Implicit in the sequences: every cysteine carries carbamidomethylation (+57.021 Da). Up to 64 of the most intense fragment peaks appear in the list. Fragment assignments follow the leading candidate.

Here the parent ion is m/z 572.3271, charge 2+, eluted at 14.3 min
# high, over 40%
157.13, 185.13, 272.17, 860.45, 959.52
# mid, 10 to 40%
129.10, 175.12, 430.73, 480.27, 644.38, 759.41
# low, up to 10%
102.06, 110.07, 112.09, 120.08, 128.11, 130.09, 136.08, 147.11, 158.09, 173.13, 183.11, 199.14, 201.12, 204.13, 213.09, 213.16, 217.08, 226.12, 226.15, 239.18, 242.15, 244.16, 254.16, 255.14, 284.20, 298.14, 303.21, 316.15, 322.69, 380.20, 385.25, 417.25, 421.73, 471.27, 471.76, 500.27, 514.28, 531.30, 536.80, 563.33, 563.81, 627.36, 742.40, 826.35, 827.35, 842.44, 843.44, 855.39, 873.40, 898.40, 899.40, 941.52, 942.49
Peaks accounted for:
mz,ion
157.13,a2+
185.13,b2+
860.45,y7+
959.52,y8+
759.41,y6+
644.38,y5+
175.12,y1+
480.27,y8++
430.73,y7++
531.30,y4+
284.20,b3+
201.12,int VT
173.13,int VT-CO
843.44,y7-NH3+
303.21,y2+
942.49,y8-NH3+
380.20,y6++
316.15,int VTD
842.44,y7-H2O+
536.80,y9++
213.16,int IV
471.27,y8-H2O++
158.09,y1-NH3+
298.14,int VTD-H2O
417.25,y3+
217.08,int TD
941.52,y8-H2O+
563.33,precursor-H2O++
500.27,b5+
742.40,y6-NH3+
385.25,b4+
322.69,y5++
183.11,int VT-H2O
514.28,y4-NH3+
627.36,y5-NH3+
112.09,immonium R-NH3
563.81,precursor-NH3++
471.76,y8-NH3++
421.73,y7-H2O++
Proposed sequence: AIVTDLNNKR
Estimated confidence: 0.99
Modified residues: none | Molecular formula: C48H86N16O16 | Intensity explained: 71% | Bonds covered: 9 of 9 | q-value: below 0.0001 | Precursor neutral mass: 1142.640 Da

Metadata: Source organism: Arabidopsis thaliana. Percoll-gradient nuclei isolation from seedlings; nuclear proteins stacked in SDS-PAGE gel, in-gel trypsin digestion; nanoAcquity nanoLC coupled to Q Exactive Plus, data-dependent acquisition, label-free XIC quantification (Proline). Sample details: strain: Col-0; material: seedling nuclei; time: 15-day-old seedlings; medium: MS medium with 1% sucrose; extract: nuclear protein extract. Digestion: trypsin. The instrument used was Q Exactive Plus.